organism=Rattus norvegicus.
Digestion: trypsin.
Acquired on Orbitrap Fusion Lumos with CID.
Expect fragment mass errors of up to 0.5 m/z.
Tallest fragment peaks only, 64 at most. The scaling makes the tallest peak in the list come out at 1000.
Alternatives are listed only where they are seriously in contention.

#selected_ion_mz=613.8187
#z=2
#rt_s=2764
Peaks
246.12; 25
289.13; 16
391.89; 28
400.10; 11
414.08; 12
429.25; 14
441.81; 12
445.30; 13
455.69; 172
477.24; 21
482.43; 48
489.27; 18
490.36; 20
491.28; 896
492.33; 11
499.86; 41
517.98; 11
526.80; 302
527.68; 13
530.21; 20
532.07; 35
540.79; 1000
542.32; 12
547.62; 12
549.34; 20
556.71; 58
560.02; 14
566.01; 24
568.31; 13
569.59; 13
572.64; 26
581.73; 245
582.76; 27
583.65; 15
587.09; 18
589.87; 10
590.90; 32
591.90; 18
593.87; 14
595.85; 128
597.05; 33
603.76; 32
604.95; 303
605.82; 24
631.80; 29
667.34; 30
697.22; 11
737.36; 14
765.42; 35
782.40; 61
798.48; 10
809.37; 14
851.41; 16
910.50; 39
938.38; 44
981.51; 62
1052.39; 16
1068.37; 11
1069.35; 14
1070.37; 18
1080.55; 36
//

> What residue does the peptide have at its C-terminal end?
Glutamine, symbol Q.

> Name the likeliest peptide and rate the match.
(+229.16)-QATHDQAVQ 0.99

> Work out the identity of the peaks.
540.79,b8++
491.28,b7++
604.95,prec-H2O++
455.69,b6++
981.51,b7
782.40,b5
910.50,b6
1080.55,b8
765.42,b5-NH3
667.34,b4
246.12,y2

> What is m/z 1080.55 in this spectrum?
m/z 1080.55 corresponds to b8, i.e. the first 8 residues (QATHDQAV), charge 1+.

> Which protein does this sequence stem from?
Beta-2-syntrophin (Sntb2, D3ZMX6), residues 198 to 206 (shared; other genes: 1).

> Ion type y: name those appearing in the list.
y2.